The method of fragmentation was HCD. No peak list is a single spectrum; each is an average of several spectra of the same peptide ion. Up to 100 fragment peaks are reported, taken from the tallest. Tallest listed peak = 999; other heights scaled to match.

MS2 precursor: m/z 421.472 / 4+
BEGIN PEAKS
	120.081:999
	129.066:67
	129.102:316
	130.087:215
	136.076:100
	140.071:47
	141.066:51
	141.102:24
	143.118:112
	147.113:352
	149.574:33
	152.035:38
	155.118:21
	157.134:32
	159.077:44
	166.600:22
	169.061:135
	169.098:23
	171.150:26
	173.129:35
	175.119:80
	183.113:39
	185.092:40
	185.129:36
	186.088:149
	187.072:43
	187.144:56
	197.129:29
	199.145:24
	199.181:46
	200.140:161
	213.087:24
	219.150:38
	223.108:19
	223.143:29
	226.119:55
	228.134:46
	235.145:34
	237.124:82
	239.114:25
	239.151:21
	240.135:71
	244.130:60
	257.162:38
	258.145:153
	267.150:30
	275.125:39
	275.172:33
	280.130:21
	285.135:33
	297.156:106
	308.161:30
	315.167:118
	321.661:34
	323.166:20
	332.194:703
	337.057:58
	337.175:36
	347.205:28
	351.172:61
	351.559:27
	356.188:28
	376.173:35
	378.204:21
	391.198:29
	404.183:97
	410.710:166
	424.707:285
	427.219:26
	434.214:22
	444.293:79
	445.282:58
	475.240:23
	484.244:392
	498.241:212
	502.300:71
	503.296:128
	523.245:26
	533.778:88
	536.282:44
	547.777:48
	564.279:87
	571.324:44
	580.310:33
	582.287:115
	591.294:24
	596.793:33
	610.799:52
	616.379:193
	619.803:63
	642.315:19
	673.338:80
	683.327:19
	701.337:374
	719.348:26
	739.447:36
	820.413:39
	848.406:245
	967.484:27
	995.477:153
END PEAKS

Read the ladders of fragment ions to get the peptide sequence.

The precursor ion at m/z 421.472 carries charge 4+, so its neutral mass is 1681.859 Da.

y series, C-terminal residue first, counted from water plus a proton (19.018):
y1 147.113: +128.095 = K
y2 275.172: +128.059 = Q
y3 332.194: +57.022 = G
y4 445.282: +113.088 = L/I
y5 502.300: +57.018 = G
The last y ion falls 1180.57 short of MH+, which corresponds to a gap that this step does not resolve

Beginning at a proton (1.007), read the b ions from the N-terminus:
b2 213.087: +212.080 = a gap (could be D + P, in either order)
b4 427.219: +214.132 = a gap (could be L/I + T, in either order)
b5 564.279: +137.060 = H
b6 701.337: +137.058 = H
b7 848.406: +147.069 = F
b8 995.477: +147.071 = F

Joining the ladders at b 995.477 and y 502.300: 186.10 = a gap (could be W, or S + V, in either order)

The steps fix {212.080}{214.132}HHFF{186.10}GLGQK, where a mass stands for residues that they leave open. L stands for leucine or isoleucine, which have the same mass.

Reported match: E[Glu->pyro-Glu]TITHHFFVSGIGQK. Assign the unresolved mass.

E[Glu->pyro-Glu]T accounts for the 212.080 gap (calc. 212.080).
IT accounts for the 214.132 gap (calc. 214.132).
VS accounts for the 186.10 gap (calc. 186.100).
The whole peptide comes to 1681.858 Da, against 1681.859 measured.

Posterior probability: 99%
Interpreted peaks:
120.081 immonium F
129.102 y1-H2O
130.087 y1-NH3
147.113 y1
166.600 y3(2+)
185.092 a2
186.088 internal GQ
213.087 b2
223.143 y4(2+)
226.119 internal VSG-H2O
228.134 internal GIG
239.114 internal TH
244.130 internal VSG
257.162 y2-H2O
258.145 y2-NH3
275.125 internal HH
275.172 y2
285.135 internal HF
308.161 b3-H2O
315.167 y3-NH3
332.194 y3
351.172 b6(2+)
356.188 internal GIGQ
376.173 internal THH
391.198 internal FVSG
424.707 b7(2+)
427.219 b4
445.282 y4
498.241 b8(2+)
502.300 y5
523.245 internal THHF
536.282 a5
547.777 b9(2+)
564.279 b5
571.324 y6-H2O
582.287 b10-H2O(2+)
591.294 b10(2+)
610.799 b11-H2O(2+)
619.803 b11(2+)
673.338 a6
683.327 b6-H2O
701.337 b6
820.413 a7
848.406 b7
967.484 a8
995.477 b8